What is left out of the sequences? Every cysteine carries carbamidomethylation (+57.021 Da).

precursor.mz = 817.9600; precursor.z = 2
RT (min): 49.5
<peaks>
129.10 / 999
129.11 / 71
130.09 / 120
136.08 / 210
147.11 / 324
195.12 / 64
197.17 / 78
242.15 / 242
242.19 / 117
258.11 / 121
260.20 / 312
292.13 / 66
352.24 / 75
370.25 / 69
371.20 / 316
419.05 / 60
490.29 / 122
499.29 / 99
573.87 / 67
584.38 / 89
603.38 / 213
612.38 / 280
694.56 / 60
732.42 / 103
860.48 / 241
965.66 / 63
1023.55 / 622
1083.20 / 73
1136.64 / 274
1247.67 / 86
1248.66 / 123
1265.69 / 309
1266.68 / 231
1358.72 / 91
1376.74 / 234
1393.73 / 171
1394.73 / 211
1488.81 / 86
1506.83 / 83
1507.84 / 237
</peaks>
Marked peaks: {"y1-H2O+": 129.10, "y8+": 1023.55, "y1+": 147.11, "internal LQE": 371.20, "y2+": 260.20, "b5+": 612.38, "y9+": 1136.64, "internal LQ": 242.15, "y7+": 860.48, "y5+": 603.38, "y11+ iso1": 1394.73, "Y immonium": 136.08, "y11+": 1393.73, "y10-NH3+": 1248.66, "y4+": 490.29, "internal QE": 258.11, "y1-NH3+": 130.09, "b2+": 242.19, "y6+": 732.42, "b4+": 499.29, "b11-NH3+": 1358.72, "a5+": 584.38, "y10-H2O+": 1247.67, "b12+": 1488.81, "y12+": 1506.83, "b3-H2O+": 352.24, "b3+": 370.25, "internal YQ": 292.13}
Suggested sequence: KLQEIYQELTQ[+0.9840]LK
How sure: 0.99
Competing matches: -
Modifications: deamidation on Q11 | Formula: C74H123N17O24 | Theoretical neutral mass: 1633.8927 Da | Share of listed intensity explained: 79% | Backbone bonds with an ion: 11 of 12

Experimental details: Taxon: Homo sapiens. Acquired with HCD fragmentation.